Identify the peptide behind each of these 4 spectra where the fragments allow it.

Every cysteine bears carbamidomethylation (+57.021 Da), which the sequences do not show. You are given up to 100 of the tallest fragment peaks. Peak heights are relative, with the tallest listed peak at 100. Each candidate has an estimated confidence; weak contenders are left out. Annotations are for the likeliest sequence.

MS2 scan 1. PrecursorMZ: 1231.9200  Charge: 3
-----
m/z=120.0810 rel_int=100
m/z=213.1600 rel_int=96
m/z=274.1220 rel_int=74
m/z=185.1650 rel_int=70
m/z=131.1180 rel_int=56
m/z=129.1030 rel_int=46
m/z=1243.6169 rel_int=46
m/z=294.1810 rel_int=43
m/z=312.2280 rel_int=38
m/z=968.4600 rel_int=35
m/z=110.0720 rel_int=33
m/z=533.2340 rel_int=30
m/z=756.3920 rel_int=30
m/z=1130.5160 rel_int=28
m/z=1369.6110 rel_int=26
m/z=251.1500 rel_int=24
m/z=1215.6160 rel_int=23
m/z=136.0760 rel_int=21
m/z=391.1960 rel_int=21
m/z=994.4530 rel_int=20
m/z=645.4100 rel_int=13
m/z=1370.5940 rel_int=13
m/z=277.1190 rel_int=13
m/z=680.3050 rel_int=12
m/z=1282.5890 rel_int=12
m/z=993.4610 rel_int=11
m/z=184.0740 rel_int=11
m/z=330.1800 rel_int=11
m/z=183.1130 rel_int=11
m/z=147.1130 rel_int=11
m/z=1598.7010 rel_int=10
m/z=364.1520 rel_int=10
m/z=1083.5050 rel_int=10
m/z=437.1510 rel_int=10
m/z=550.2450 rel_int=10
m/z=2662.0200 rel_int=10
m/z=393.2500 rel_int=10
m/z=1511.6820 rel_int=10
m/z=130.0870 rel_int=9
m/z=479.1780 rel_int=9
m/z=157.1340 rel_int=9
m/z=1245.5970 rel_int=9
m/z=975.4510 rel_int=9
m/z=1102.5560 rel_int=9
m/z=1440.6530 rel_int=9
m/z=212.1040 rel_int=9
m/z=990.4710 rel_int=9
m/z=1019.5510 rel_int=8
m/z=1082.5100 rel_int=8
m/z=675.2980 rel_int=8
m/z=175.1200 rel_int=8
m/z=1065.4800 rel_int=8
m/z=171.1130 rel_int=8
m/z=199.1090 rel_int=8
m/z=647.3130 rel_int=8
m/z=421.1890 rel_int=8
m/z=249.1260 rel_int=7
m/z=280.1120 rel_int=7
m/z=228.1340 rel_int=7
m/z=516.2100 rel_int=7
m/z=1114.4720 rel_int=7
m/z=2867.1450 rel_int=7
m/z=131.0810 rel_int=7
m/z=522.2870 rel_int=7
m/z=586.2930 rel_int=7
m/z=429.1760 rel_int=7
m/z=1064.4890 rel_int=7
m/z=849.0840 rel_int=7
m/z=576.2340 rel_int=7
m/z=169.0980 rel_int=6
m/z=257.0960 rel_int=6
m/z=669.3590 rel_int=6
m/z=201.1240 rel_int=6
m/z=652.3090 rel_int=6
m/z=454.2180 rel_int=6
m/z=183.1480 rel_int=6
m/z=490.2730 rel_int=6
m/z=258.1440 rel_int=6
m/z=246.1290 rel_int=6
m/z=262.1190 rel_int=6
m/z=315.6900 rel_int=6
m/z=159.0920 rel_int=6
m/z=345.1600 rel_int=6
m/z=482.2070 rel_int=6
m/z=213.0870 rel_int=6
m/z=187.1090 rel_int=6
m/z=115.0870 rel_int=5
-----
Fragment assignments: 147.1130 [y1 +K] | 294.1810 [y2 +F] | 393.2500 [y3 +V] | 522.2870 [y4 +E] | 669.3590 [y5 +F] | 756.3920 [y6 +S] | 968.4600 [y8 +PD] | 1082.5100 [y9 +N] | 1282.5890 [y11 +AE] | 1369.6110 [y12 +S] | 1440.6530 [y13 +A] | 1511.6820 [y14 +A] | 274.1220 [b2 +LC] | 421.1890 [b3 +F] | 993.4610 [b8] | 1130.5160 [b9 +H] | 1243.6169 [b10 +I] | 990.4710 [b17 2+] | 129.1030 [y1-H2O] | 130.0870 [y1-NH3] | 1064.4890 [y9-H2O] | 1065.4800 [y9-NH3] | 975.4510 [b8-H2O] | 246.1290 [a2] | 1215.6160 [a10] | 171.1130 [internal GL] | 183.1130 [internal LS-H2O] | 199.1090 [internal PT] | 201.1240 [internal LS] | 212.1040 [internal NP] | 213.0870 [internal PD] | 251.1500 [internal IH] | 258.1440 [internal GLS] | 262.1190 [internal NF] | 277.1190 [internal FE] | 364.1520 [internal FES] | 479.1780 [internal FESD] | 533.2340 [internal PTGYN] | 675.2980 [internal PDSFEV] | 680.3050 [internal PTGYNF] | 110.0720 [imm. H] | 120.0810 [imm. F] | 136.0760 [imm. Y] | 1083.5050 [y9 iso1]
Candidate sequences:
  LCFESDKIHIPTGYNFGLSAASAENPDSFEVFK selected as M+3 [95%]

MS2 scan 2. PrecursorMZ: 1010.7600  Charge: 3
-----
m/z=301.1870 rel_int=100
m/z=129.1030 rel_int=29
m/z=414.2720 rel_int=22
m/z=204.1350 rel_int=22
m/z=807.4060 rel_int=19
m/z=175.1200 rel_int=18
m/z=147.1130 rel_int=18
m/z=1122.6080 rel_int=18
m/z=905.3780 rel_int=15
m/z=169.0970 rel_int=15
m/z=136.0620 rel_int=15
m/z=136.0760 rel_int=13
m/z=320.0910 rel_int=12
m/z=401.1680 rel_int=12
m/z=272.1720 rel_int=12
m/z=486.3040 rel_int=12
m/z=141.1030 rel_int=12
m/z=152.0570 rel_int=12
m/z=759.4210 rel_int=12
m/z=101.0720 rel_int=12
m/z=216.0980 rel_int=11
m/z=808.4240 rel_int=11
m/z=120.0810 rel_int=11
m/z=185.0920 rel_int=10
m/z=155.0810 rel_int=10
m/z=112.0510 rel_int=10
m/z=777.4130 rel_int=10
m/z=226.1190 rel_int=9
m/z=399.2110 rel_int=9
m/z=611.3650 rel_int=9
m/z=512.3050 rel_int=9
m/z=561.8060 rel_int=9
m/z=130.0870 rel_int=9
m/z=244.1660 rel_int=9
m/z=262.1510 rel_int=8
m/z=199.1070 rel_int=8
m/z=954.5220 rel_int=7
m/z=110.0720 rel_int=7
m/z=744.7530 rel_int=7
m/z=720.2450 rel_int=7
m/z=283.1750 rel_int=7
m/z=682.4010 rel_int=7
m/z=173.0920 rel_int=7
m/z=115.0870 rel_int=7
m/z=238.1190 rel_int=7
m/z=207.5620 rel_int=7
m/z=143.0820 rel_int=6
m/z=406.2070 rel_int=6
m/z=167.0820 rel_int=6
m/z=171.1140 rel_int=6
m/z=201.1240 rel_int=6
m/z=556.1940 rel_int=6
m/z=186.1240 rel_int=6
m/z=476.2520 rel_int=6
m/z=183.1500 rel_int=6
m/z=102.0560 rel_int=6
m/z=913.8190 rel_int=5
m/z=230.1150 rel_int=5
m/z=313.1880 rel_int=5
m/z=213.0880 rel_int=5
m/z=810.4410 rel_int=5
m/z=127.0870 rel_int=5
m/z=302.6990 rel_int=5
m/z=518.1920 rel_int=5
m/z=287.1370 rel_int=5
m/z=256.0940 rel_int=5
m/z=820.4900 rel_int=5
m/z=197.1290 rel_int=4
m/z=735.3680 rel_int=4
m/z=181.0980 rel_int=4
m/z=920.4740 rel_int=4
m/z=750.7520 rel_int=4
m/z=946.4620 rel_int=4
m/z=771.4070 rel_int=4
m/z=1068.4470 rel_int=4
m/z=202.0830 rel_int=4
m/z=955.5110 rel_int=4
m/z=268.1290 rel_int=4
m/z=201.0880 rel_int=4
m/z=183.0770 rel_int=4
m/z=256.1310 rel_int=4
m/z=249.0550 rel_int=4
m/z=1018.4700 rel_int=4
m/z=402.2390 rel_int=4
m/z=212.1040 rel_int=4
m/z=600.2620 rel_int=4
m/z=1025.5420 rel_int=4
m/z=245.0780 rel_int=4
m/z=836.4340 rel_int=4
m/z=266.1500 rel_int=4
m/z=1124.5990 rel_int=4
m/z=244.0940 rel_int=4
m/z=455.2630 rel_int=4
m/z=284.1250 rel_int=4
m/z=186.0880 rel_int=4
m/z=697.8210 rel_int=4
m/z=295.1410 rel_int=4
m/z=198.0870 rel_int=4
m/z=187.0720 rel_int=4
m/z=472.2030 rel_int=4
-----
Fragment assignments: 147.1130 [y1 +K] | 204.1350 [y2 +G] | 301.1870 [y3 +P] | 414.2720 [y4 +L] | 143.0820 [b2 +AA] | 230.1150 [b3 +S] | 129.1030 [y1-H2O] | 130.0870 [y1-NH3] | 186.1240 [y2-H2O] | 283.1750 [y3-H2O] | 212.1040 [b3-H2O] | 905.3780 [b18-H3PO4 2+] | 115.0870 [a2] | 472.2030 [internal NIED] | 102.0560 [imm. E] | 110.0720 [imm. H]
Candidate sequences:
  AASNIEDHDDSLTAEGNS(+79.97)DAET(+79.97)IVLPGK selected as M+1 [35%]
  AASNIEDHDDS(+79.97)LTAEGNSDAET(+79.97)IVLPGK selected as M+1 [15%]
  AASNIEDHDDSLT(+79.97)AEGNSDAET(+79.97)IVLPGK selected as M+1 [10%]
  AASNIEDHDDS(+79.97)LTAEGNS(+79.97)DAETIVLPGK selected as M+1 [5%]
The site of the modification is ambiguous.

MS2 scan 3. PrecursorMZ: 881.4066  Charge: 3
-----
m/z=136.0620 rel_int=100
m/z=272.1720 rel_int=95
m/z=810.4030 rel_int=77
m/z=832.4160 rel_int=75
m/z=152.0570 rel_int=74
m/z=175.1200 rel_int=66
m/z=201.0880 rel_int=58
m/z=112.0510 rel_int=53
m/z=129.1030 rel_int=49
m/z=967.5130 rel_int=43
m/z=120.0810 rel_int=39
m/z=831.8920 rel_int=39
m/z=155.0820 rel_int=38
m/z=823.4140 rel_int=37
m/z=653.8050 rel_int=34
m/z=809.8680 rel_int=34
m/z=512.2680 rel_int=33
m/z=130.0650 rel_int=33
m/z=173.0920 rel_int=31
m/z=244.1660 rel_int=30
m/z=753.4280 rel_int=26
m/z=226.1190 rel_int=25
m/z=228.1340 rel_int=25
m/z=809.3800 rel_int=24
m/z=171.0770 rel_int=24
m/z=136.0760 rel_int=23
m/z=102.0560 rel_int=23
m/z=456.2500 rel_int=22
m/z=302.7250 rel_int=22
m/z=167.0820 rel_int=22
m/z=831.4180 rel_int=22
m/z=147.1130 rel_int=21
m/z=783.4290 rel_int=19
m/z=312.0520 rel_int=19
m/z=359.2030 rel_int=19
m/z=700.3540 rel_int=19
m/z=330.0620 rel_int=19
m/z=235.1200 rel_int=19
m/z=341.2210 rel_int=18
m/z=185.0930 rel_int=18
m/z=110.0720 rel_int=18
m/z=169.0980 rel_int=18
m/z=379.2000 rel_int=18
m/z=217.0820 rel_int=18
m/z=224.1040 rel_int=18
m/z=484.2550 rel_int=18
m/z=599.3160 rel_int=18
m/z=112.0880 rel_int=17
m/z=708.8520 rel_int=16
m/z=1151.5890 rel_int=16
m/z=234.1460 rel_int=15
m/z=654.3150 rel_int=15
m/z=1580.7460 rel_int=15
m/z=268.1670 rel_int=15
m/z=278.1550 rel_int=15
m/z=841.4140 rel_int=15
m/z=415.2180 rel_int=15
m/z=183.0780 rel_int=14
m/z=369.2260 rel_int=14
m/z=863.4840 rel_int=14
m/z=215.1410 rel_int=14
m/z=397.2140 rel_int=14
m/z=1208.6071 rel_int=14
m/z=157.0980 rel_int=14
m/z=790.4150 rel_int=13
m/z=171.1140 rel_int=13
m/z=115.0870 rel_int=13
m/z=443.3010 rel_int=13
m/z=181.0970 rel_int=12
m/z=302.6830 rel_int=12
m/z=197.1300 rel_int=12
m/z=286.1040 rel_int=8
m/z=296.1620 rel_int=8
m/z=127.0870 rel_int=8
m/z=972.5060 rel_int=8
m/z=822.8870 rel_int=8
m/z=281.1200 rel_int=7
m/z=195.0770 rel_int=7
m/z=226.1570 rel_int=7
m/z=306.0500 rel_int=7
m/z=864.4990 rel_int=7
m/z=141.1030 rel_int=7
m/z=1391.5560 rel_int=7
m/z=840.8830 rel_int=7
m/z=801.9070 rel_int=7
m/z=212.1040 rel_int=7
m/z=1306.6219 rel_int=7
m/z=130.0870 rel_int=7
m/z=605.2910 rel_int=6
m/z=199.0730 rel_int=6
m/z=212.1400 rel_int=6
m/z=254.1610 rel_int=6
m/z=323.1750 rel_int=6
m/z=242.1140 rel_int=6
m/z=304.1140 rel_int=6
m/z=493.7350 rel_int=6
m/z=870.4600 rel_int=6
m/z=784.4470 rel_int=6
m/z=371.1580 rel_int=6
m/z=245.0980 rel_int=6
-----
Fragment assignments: 147.1130 [y1 +K] | 278.1550 [y2 +M] | 512.2680 [y4 +PH] | 700.3540 [y6 +TS] | 870.4600 [y8 +GL] | 967.5130 [y9 +P] | 484.2550 [y9 2+] | 1151.5890 [y11 +PS] | 1208.6071 [y12 +G] | 201.0880 [b2 +EA] | 415.2180 [b4 +LT] | 129.1030 [y1-H2O] | 130.0870 [y1-NH3] | 183.0780 [b2-H2O] | 296.1620 [b3-H2O] | 397.2140 [b4-H2O] | 102.0560 [a1] | 173.0920 [a2] | 110.0720 [imm. H]
Candidate sequences:
  EALTS(+79.97)PSPTNNGPSGPSPGLTSPHMK selected as M+1 [35%]
  EALTSPS(+79.97)PTNNGPSGPSPGLTSPHMK selected as M+1 [30%]
  EALT(+79.97)SPSPTNNGPSGPSPGLTSPHMK selected as M+1 [5%]
  EALTSPSPTNNGPS(+79.97)GPSPGLTSPHMK selected as M+1 [5%]
The site of the modification is ambiguous.

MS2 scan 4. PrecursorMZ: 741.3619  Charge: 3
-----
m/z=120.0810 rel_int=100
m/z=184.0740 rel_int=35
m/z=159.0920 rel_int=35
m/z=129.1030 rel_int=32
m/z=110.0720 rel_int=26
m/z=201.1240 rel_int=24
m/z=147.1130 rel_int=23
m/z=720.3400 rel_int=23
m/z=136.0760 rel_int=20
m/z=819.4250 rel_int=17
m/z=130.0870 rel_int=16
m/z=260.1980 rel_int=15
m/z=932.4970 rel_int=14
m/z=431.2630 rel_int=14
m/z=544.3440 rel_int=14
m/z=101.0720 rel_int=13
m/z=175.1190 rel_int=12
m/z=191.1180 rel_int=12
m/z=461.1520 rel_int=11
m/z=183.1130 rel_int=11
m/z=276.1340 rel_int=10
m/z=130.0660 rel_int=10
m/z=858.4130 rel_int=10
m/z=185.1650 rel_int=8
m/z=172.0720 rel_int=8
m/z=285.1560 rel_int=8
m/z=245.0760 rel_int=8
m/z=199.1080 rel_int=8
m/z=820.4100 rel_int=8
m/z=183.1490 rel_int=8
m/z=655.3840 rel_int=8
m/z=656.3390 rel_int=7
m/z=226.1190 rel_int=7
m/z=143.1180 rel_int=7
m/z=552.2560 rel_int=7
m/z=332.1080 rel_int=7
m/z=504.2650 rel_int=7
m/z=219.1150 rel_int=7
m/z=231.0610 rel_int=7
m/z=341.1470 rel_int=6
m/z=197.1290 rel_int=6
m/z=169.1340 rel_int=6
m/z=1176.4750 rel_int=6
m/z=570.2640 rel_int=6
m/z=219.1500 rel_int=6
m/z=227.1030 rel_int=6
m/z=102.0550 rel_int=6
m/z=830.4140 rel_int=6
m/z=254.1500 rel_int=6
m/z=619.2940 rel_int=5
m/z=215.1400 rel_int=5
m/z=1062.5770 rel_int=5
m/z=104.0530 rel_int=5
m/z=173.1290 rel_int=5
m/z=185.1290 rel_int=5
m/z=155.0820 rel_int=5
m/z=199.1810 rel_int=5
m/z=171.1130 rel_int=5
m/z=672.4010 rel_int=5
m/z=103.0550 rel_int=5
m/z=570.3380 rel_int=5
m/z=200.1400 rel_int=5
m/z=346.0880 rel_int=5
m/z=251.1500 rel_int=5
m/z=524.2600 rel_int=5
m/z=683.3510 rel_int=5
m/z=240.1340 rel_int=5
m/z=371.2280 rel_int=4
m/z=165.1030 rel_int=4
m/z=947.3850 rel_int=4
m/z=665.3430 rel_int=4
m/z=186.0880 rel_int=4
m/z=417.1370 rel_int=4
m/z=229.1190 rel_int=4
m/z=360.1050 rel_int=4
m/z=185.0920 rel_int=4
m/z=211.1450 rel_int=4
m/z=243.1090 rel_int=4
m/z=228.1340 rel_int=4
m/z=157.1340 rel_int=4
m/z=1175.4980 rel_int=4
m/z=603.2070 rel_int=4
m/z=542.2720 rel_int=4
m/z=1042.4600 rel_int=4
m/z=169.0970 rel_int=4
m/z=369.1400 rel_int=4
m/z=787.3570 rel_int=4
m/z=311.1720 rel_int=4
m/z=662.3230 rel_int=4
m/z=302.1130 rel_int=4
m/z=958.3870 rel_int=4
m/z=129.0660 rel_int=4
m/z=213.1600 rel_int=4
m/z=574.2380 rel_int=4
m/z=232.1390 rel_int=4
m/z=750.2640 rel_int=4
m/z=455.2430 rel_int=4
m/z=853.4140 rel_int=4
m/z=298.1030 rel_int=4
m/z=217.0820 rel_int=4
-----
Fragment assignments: 147.1130 [y1 +K] | 260.1980 [y2 +I] | 504.2650 [y4 +DE] | 619.2940 [y5 +D] | 720.3400 [y6 +T] | 819.4250 [y7 +V] | 932.4970 [y8 +L] | 219.1150 [b2 +FA] | 750.2640 [b6] | 1176.4750 [b11] | 129.1030 [y1-H2O] | 130.0870 [y1-NH3] | 371.2280 [y3-H2O] | 191.1180 [a2] | 243.1090 [internal ANG] | 285.1560 [internal NGL] | 332.1080 [internal TDD] | 346.0880 [internal DDD] | 360.1050 [internal DDE] | 461.1520 [internal TDDE] | 102.0550 [imm. E] | 120.0810 [imm. F] | 159.0920 [imm. W]
Candidate sequences:
  FADDDWLAANGLLVTDDEIK selected as M+1 [80%]
  FADDDWLAAN(+0.98)GLLVTDDEIK [15%]
A deamidated peptide is hard to tell from a heavier isotope of the unmodified one.

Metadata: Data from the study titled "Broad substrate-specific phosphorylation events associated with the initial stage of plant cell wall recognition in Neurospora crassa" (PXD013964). The sample comes from Neurospora crassa. Digestion enzyme: trypsin. Tandem mass spectra were obtained on Q Exactive.